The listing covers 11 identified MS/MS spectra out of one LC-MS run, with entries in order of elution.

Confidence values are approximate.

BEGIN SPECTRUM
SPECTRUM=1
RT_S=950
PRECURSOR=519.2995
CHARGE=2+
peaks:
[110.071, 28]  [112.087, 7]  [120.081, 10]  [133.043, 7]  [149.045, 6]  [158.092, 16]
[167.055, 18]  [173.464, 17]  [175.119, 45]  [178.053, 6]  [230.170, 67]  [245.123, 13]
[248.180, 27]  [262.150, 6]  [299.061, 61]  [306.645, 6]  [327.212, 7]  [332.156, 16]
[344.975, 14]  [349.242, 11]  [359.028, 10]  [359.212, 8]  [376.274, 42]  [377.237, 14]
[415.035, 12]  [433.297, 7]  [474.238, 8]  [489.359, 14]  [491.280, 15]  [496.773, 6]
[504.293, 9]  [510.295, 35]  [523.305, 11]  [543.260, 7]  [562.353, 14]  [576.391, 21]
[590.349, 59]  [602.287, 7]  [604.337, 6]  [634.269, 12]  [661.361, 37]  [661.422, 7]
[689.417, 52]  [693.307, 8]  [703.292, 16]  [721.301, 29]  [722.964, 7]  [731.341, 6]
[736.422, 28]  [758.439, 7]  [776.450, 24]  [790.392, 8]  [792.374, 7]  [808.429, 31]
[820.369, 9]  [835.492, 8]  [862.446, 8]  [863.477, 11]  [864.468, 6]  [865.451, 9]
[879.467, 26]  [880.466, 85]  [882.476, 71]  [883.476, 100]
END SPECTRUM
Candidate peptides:
1. [TMT6plex]-FGGVVSSR, 99%
Assigned peaks: 175.119 (y1), 262.150 (y2), 604.337 (y6), 661.361 (y7), 377.237 (b1), 491.280 (b3), 590.349 (b4), 689.417 (b5), 776.450 (b6), 863.477 (b7), 158.092 (y1-NH3), 245.123 (y2-NH3), 332.156 (y3-NH3), 758.439 (b6-H2O), 349.242 (a1), 562.353 (a4), 661.422 (a5), 510.295 (prec-H2O(2+)), 112.087 (Imm-R-NH3), 120.081 (Imm-F), 230.170 (whole tag)

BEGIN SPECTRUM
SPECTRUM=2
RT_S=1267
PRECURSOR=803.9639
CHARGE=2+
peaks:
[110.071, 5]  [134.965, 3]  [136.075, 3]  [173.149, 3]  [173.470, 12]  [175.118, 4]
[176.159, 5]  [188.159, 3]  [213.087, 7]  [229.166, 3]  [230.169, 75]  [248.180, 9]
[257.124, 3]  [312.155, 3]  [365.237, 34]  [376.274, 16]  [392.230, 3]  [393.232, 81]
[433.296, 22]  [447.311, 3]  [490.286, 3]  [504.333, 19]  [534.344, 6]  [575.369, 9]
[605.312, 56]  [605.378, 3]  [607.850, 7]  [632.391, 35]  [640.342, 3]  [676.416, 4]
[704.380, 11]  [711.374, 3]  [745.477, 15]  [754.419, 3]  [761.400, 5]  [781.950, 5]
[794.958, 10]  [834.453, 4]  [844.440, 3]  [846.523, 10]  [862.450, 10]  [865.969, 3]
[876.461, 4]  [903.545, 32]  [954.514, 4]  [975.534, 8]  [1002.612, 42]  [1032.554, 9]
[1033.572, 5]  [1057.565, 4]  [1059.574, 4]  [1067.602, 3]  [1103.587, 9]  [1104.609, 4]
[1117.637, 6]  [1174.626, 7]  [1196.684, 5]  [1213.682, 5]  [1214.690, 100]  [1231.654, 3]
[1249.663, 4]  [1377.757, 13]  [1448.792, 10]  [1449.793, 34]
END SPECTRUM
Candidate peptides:
1. [TMT6plex]-YPDVGTLGAAGK[TMT6plex], 99%
Assigned peaks: 376.274 (y1), 433.296 (y2), 504.333 (y3), 575.369 (y4), 632.391 (y5), 745.477 (y6), 846.523 (y7), 903.545 (y8), 1002.612 (y9), 1117.637 (y10), 1214.690 (y11), 607.850 (y11(2+)), 393.232 (b1), 490.286 (b2), 605.312 (b3), 704.380 (b4), 761.400 (b5), 862.450 (b6), 975.534 (b7), 1032.554 (b8), 1103.587 (b9), 1174.626 (b10), 1231.654 (b11), 1196.684 (y11-H2O), 844.440 (b6-H2O), 365.237 (a1), 834.453 (a6), 794.958 (prec-H2O(2+)), 213.087 (PD internal), 257.124 (GAAG internal), 312.155 (PDV internal), 136.075 (Imm-Y), 230.169 (whole tag)

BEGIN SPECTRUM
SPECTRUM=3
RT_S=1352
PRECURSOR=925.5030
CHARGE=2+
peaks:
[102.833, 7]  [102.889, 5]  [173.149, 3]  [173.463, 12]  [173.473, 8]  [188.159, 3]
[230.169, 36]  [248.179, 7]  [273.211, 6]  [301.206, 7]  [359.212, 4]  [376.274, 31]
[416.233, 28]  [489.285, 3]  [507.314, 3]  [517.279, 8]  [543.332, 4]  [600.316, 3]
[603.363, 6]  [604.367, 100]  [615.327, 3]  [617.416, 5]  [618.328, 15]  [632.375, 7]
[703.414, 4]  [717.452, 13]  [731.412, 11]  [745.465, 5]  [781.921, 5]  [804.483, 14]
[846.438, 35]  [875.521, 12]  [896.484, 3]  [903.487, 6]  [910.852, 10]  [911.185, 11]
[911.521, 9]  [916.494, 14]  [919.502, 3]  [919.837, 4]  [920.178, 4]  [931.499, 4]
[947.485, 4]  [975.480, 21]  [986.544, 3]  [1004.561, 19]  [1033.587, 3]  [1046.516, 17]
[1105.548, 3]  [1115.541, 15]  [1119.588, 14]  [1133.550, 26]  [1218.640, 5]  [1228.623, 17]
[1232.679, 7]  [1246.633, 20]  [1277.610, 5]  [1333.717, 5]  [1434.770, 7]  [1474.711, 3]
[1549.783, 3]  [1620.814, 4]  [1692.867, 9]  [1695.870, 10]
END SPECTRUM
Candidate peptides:
1. [TMT6plex]-ADTTIDEASLPMK[TMT6plex], 99%
Assigned peaks: 376.274 (y1), 507.314 (y2), 604.367 (y3), 717.452 (y4), 804.483 (y5), 875.521 (y6), 1004.561 (y7), 1119.588 (y8), 1232.679 (y9), 1333.717 (y10), 1434.770 (y11), 1549.783 (y12), 301.206 (b1), 416.233 (b2), 517.279 (b3), 618.328 (b4), 731.412 (b5), 846.438 (b6), 975.480 (b7), 1046.516 (b8), 1133.550 (b9), 1246.633 (b10), 986.544 (y7-H2O), 600.316 (b4-H2O), 1115.541 (b9-H2O), 1228.623 (b10-H2O), 273.211 (a1), 489.285 (a3), 703.414 (a5), 947.485 (a7), 1105.548 (a9), 1218.640 (a10), 916.494 (prec-H2O(2+)), 230.169 (whole tag)

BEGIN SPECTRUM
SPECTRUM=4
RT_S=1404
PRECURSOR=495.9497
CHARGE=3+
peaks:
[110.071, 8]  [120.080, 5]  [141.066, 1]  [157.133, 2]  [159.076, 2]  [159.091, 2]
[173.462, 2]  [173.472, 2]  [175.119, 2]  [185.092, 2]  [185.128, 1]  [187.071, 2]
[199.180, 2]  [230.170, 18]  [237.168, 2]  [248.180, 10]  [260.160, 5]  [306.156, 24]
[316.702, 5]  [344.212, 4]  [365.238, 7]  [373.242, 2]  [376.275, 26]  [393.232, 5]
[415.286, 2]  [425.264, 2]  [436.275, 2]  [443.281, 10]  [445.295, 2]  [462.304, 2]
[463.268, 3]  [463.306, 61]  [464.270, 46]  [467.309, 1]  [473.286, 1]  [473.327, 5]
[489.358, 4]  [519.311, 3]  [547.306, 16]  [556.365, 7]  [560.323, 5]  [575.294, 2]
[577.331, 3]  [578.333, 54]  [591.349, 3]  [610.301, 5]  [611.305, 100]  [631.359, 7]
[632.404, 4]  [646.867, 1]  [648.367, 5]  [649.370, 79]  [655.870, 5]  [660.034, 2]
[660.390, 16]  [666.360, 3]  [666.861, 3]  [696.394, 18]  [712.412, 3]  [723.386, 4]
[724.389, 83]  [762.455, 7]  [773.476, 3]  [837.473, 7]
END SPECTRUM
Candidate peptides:
1. [TMT6plex]-YAM[Oxidation]LLADSK[TMT6plex], 99%
Assigned peaks: 376.275 (y1), 463.306 (y2), 578.333 (y3), 649.370 (y4), 762.455 (y5), 547.306 (y8(2+)), 393.232 (b1), 464.270 (b2), 611.305 (b3), 724.389 (b4), 837.473 (b5), 445.295 (y2-H2O), 560.323 (y3-H2O), 631.359 (y4-H2O), 660.390 (b4-CH4SO), 773.476 (b5-CH4SO), 365.238 (a1), 436.275 (a2), 696.394 (a4), 157.133 (LA-CO internal), 159.076 (AD-CO internal), 185.128 (LA internal), 187.071 (AD internal), 230.170 (whole tag)

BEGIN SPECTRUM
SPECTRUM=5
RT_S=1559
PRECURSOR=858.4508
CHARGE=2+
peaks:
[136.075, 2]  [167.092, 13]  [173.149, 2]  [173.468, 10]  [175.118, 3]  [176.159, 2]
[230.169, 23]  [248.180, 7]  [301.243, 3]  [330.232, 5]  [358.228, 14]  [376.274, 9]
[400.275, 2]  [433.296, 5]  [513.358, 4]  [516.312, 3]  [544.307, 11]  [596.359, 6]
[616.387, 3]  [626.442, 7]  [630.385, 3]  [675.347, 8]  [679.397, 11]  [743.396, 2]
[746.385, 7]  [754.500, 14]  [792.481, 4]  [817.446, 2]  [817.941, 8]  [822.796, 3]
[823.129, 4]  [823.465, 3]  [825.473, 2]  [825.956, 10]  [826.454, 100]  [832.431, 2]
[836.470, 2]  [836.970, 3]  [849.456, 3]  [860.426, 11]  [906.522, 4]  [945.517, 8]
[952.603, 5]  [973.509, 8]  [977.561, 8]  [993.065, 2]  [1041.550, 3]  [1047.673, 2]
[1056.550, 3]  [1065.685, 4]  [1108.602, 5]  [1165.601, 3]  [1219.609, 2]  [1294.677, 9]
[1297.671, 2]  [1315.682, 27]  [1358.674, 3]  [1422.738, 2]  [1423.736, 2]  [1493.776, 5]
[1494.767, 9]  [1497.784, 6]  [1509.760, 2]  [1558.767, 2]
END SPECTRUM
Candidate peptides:
1. [TMT6plex]-QWMANIM[Oxidation]YGK[TMT6plex], 99%
Assigned peaks: 376.274 (y1), 433.296 (y2), 596.359 (y3), 743.396 (y4), 1041.550 (y7), 1358.674 (y9), 358.228 (b1), 544.307 (b2), 675.347 (b3), 746.385 (b4), 860.426 (b5), 973.509 (b6), 679.397 (y4-CH4SO), 792.481 (y5-CH4SO), 906.522 (y6-CH4SO), 977.561 (y7-CH4SO), 1108.602 (y8-CH4SO), 1294.677 (y9-CH4SO), 1056.550 (b7-CH4SO), 1219.609 (b8-CH4SO), 330.232 (a1), 516.312 (a2), 832.431 (a5), 945.517 (a6), 826.454 (prec-CH4SO(2+)), 136.075 (Imm-Y), 230.169 (whole tag)

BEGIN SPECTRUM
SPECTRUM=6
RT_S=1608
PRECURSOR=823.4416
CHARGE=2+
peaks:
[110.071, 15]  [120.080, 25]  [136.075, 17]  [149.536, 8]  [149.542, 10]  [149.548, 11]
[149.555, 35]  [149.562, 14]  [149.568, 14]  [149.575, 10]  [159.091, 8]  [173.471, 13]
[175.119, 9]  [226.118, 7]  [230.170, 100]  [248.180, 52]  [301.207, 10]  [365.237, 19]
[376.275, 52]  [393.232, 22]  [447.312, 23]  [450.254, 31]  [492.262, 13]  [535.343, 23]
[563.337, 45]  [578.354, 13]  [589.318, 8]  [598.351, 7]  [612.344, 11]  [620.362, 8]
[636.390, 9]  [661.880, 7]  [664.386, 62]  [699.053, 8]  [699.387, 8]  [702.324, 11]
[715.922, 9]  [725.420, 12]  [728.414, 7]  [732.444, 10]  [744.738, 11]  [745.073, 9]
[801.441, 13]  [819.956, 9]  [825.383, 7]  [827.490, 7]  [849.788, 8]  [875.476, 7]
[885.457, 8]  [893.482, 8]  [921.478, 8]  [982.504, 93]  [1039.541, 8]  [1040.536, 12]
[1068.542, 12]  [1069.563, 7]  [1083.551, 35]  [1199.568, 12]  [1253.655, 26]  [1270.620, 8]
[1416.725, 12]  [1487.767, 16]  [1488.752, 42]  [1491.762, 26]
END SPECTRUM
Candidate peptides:
1. [TMT6plex]-YGITPC[Carbamidomethyl]FMAK[TMT6plex], 90%
Assigned peaks: 376.275 (y1), 447.312 (y2), 578.354 (y3), 725.420 (y4), 885.457 (y5), 982.504 (y6), 1083.551 (y7), 1253.655 (y9), 393.232 (b1), 450.254 (b2), 563.337 (b3), 664.386 (b4), 1068.542 (b7), 1199.568 (b8), 1270.620 (b9), 365.237 (a1), 535.343 (a3), 636.390 (a4), 1040.536 (a7), 120.080 (Imm-F), 136.075 (Imm-Y), 230.170 (whole tag)

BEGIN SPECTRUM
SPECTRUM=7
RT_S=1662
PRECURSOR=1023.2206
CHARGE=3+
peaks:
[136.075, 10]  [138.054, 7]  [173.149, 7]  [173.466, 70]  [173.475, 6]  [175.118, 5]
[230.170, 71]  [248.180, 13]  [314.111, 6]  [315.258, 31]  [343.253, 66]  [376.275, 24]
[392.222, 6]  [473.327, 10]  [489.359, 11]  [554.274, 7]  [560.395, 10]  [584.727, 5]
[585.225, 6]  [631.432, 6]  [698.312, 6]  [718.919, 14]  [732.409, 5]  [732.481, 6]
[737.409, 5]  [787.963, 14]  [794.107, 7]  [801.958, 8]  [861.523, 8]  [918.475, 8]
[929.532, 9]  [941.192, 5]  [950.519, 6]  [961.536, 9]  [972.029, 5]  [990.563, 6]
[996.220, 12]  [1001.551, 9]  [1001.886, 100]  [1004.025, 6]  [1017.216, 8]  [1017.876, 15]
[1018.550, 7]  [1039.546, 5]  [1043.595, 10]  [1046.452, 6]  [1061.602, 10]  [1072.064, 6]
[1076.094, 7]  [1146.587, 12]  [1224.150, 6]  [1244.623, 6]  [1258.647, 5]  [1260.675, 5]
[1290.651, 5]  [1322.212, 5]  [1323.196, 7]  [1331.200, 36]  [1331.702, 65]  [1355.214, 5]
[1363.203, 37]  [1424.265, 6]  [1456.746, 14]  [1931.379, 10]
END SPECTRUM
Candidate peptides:
1. [TMT6plex]-IPYEADLDK[TMT6plex]VM[Oxidation]AGEAEETAAIK[TMT6plex], 99%
Assigned peaks: 376.275 (y1), 489.359 (y2), 560.395 (y3), 631.432 (y4), 732.481 (y5), 861.523 (y6), 990.563 (y7), 1061.602 (y8), 961.536 (y14(2+)), 1363.203 (y21(2+)), 343.253 (b1), 732.409 (b4), 918.475 (b6), 1146.587 (b8), 801.958 (b10(2+)), 1004.025 (b14(2+)), 1039.546 (b15(2+)), 1043.595 (y8-H2O), 929.532 (y14-CH4SO(2+)), 1331.200 (y21-CH4SO(2+)), 315.258 (a1), 1001.886 (prec-CH4SO(3+)), 1017.216 (prec-H2O(3+)), 136.075 (Imm-Y), 230.170 (whole tag), 1331.702 (y21-CH4SO(2+)+i)

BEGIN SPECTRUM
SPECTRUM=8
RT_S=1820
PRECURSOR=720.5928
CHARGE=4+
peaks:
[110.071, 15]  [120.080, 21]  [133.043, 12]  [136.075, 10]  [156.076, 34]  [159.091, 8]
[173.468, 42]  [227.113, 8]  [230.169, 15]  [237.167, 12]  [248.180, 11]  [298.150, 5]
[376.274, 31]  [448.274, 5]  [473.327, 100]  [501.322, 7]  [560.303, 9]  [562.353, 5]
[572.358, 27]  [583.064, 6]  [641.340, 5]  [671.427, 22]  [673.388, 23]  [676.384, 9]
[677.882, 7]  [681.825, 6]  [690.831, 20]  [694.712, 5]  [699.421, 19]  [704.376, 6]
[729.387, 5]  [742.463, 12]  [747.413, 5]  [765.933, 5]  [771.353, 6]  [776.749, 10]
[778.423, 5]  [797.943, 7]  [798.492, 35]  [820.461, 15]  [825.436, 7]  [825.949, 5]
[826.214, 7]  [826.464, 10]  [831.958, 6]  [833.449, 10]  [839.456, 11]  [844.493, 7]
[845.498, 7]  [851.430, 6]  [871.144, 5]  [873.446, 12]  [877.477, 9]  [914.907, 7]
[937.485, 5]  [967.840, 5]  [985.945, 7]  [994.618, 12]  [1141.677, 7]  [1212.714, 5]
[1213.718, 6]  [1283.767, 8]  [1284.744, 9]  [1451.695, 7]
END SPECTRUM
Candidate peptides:
1. [TMT6plex]-IGC[Carbamidomethyl]IFGTGC[Carbamidomethyl]NAAYMEDC[Carbamidomethyl]GSIPK[TMT6plex], 90%
Assigned peaks: 376.274 (y1), 473.327 (y2), 237.167 (y2(2+)), 560.303 (b3), 673.388 (b4), 820.461 (b5), 877.477 (b6), 1451.695 (b12), 120.080 (Imm-F), 133.043 (Imm-C(cam)), 136.075 (Imm-Y), 230.169 (whole tag)

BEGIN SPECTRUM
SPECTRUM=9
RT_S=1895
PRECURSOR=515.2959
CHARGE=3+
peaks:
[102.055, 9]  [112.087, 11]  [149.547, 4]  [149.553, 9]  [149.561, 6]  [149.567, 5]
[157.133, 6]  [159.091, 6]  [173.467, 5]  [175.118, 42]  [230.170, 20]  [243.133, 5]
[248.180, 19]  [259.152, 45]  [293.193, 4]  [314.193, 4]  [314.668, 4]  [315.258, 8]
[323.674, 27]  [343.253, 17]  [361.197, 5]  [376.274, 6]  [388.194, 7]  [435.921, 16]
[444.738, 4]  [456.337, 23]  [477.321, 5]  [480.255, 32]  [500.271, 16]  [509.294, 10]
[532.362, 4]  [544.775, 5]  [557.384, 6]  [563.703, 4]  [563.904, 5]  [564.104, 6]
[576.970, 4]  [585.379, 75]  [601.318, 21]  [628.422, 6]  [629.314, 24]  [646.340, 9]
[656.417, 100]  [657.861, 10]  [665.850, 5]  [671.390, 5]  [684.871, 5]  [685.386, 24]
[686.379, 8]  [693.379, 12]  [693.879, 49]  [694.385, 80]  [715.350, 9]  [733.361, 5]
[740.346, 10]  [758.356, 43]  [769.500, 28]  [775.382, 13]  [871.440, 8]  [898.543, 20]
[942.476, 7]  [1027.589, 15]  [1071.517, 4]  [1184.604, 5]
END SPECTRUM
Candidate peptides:
1. [TMT6plex]-ILEAIEEWRR, 99%
Assigned peaks: 175.118 (y1), 259.152 (y3(2+)), 646.340 (y4), 323.674 (y4(2+)), 775.382 (y5), 388.194 (y5(2+)), 444.738 (y6(2+)), 480.255 (y7(2+)), 544.775 (y8(2+)), 601.318 (y9(2+)), 343.253 (b1), 456.337 (b2), 585.379 (b3), 656.417 (b4), 769.500 (b5), 898.543 (b6), 1027.589 (b7), 685.386 (b9(2+)), 314.193 (y2-NH3), 500.271 (y3-NH3), 629.314 (y4-NH3), 314.668 (y4-H2O(2+)), 758.356 (y5-NH3), 871.440 (y6-NH3), 942.476 (y7-NH3), 1071.517 (y8-NH3), 1184.604 (y9-NH3), 315.258 (a1), 557.384 (a3), 628.422 (a4), 509.294 (prec-H2O(3+)), 243.133 (LE internal), 102.055 (Imm-E), 112.087 (Imm-R-NH3), 159.091 (Imm-W), 230.170 (whole tag)

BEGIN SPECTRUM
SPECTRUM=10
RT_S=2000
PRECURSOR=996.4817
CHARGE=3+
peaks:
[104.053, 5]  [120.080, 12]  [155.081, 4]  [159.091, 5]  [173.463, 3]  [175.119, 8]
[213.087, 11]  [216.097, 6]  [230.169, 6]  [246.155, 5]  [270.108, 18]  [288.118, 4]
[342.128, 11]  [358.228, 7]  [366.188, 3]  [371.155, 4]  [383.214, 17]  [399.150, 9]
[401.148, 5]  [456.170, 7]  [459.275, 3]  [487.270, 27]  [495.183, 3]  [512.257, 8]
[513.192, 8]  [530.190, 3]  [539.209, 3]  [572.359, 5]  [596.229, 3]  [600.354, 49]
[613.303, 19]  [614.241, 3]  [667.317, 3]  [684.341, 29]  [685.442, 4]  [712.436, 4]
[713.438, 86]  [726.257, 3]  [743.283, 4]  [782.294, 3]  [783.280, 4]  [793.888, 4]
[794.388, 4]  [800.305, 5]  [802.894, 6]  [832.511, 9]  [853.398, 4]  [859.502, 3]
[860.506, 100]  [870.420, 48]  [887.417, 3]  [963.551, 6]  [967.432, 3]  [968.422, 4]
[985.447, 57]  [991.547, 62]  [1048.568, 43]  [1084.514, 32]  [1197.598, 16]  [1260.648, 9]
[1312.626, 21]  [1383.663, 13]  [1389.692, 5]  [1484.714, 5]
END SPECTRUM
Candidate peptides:
1. [TMT6plex]-QEILFMGPDENTADLVDWATEHAR, 99%
Assigned peaks: 175.119 (y1), 246.155 (y2), 383.214 (y3), 512.257 (y4), 613.303 (y5), 684.341 (y6), 870.420 (y7), 985.447 (y8), 1084.514 (y9), 1197.598 (y10), 1312.626 (y11), 1383.663 (y12), 1484.714 (y13), 358.228 (b1), 487.270 (b2), 600.354 (b3), 713.438 (b4), 860.506 (b5), 991.547 (b6), 1048.568 (b7), 1260.648 (b9), 1389.692 (b10), 366.188 (y3-NH3), 667.317 (y6-NH3), 853.398 (y7-NH3), 967.432 (y8-H2O), 968.422 (y8-NH3), 459.275 (a2), 572.359 (a3), 685.442 (a4), 832.511 (a5), 963.551 (a6), 155.081 (GP internal), 213.087 (PD internal), 216.097 (NT internal), 270.108 (GPD internal), 288.118 (TAD internal), 342.128 (PDE internal), 399.150 (GPDE internal), 401.148 (MGPD internal), 456.170 (PDEN internal), 104.053 (Imm-M), 120.080 (Imm-F), 159.091 (Imm-W), 230.169 (whole tag)

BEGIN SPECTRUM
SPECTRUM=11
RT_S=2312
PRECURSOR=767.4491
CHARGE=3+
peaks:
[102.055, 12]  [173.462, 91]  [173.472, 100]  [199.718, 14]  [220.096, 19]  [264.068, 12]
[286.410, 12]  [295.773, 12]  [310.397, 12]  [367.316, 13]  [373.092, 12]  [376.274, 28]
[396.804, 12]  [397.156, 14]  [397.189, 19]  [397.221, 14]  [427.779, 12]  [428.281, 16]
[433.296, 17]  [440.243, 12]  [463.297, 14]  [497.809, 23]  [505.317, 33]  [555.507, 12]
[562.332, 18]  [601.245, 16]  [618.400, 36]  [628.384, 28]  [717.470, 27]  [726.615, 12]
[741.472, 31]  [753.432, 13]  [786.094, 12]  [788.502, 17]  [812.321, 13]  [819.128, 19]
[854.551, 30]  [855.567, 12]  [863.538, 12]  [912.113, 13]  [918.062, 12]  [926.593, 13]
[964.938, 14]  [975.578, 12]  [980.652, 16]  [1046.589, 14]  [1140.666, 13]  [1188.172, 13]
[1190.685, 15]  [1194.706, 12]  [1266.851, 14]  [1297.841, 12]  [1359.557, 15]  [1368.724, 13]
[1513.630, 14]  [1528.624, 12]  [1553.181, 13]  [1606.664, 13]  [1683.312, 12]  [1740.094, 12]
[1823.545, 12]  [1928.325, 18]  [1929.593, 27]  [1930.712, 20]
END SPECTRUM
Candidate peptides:
1. [TMT6plex]-EVAVLIASEIEEAVIEK[TMT6plex], 99%
Assigned peaks: 376.274 (y1), 505.317 (y2), 618.400 (y3), 717.470 (y4), 788.502 (y5), 1046.589 (y7), 628.384 (b4), 741.472 (b5), 854.551 (b6), 102.055 (Imm-E)

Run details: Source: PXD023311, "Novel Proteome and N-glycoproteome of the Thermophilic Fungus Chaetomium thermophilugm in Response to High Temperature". Sample: Thermochaetoides thermophila. The sample: strain: CGMCC 3.17990; material: mycelium; medium: CCM medium; time: 3 days growth; temperature: 30, 50 and 55 °C mixed in one TMT set; fraction: 10. Protease for the digest: trypsin. Spectra were acquired by HCD fragmentation; the instrument was Q Exactive Plus.